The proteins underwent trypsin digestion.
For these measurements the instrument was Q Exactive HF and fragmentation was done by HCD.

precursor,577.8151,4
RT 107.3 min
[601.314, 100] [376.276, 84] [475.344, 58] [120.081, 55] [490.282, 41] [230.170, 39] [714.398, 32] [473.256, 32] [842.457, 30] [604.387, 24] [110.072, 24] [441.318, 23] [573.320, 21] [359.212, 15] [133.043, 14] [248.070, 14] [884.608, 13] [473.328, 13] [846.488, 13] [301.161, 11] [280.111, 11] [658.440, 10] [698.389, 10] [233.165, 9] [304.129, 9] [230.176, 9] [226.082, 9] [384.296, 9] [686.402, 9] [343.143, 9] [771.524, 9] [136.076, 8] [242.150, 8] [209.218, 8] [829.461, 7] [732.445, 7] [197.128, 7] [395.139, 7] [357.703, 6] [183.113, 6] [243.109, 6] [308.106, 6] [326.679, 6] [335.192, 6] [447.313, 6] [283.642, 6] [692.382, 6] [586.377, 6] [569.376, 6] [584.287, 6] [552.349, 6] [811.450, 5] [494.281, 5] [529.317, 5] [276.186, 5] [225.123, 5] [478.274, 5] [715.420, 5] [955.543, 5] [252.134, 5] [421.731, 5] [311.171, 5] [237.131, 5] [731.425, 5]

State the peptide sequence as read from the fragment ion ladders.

A neutral mass of 2307.231 Da follows from the precursor at m/z 577.8151 with charge 4+.

y series from the C-terminal end, starting value H2O + H+ (19.018):
y1 376.276: +357.258 = K(+229.16)
y2 475.344: +99.068 = V
y3 604.387: +129.043 = E
y4 732.445: +128.058 = Q
y5 846.488: +114.043 = N
MH+ - last y ion: 1461.75 = an unresolved gap

b ladder from the N-terminus, baseline proton = 1.007:
b1 359.212: +358.205 = E with the terminal +229.16
b2 473.256: +114.044 = N
b3 601.314: +128.058 = Q
b4 714.398: +113.084 = L/I
b5 842.457: +128.059 = Q
b6 955.543: +113.086 = L/I

Across the two ladders, b 955.543 to the complement of y 846.488: 507.21 = an unresolved gap

Sequence with mass gaps: (+229.16)-ENQLQL{507.21}NQEVK(+229.16). I and L are not distinguished.

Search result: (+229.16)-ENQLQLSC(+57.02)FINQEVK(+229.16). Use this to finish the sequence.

Gap 507.21 -> SC(+57.02)FI (507.215)
The whole peptide comes to 2307.230 Da, against 2307.231 measured.

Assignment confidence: firm, 99%
Marked peaks:
- 376.276: y_1 +K(+229.16)
- 475.344: y_2 +V
- 604.387: y_3 +E
- 732.445: y_4 +Q
- 846.488: y_5 +N
- 359.212: b_1 +(+229.16)-E
- 473.256: b_2 +N
- 601.314: b_3 +Q
- 714.398: b_4 +L
- 842.457: b_5 +Q
- 955.543: b_6 +L
- 586.377: y_3-H2O
- 715.420: y_4-NH3
- 829.461: y_5-NH3
- 584.287: b_3-NH3
- 686.402: a_4
- 242.150: int. QL
- 243.109: int. NQ
- 248.070: int. SC(+57.02)
- 280.111: int. C(+57.02)F-CO
- 308.106: int. C(+57.02)F
- 395.139: int. SC(+57.02)F
- 120.081: Imm-F
- 133.043: Imm-C(cam)
- 230.170: intact tag